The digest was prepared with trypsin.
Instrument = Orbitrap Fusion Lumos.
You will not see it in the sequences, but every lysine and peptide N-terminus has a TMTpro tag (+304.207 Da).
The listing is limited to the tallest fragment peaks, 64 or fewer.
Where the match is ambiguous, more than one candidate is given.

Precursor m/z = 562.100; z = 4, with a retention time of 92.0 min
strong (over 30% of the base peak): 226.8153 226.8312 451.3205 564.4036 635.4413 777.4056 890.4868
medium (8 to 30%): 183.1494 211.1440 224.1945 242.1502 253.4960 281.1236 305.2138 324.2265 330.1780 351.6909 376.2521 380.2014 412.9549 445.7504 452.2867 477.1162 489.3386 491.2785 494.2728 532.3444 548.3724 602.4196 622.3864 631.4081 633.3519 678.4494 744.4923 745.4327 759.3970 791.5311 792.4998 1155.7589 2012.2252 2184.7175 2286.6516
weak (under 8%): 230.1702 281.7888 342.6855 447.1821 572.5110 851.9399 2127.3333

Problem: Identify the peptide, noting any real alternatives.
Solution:
  ADAASGLPLLQLGVALK	99%

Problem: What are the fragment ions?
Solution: y1 at 451.32 | b6 at 777.41 | b7 at 890.49 | y2 at 564.40 | y3 at 635.44 | y5 at 791.53 | b2 at 491.28 | internal PLLQ at 452.29 | cleaved tag at 305.21 | b4 at 633.35 | internal LP at 211.14 | b1 at 376.25 | internal LPL at 324.23 | internal LP-CO at 183.15 | b6-H2O at 759.40 | y10++ at 678.45 | internal LQ at 242.15

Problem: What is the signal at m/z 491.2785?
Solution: The peak at m/z 491.2785 is b2: the first 2 residues (AD), charge 1+.

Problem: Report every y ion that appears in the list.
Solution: y1, y2, y3, y5 and y10.

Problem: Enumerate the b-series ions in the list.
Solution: b1, b2, b4, b6 and b7.

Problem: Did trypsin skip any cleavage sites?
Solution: No missed sites.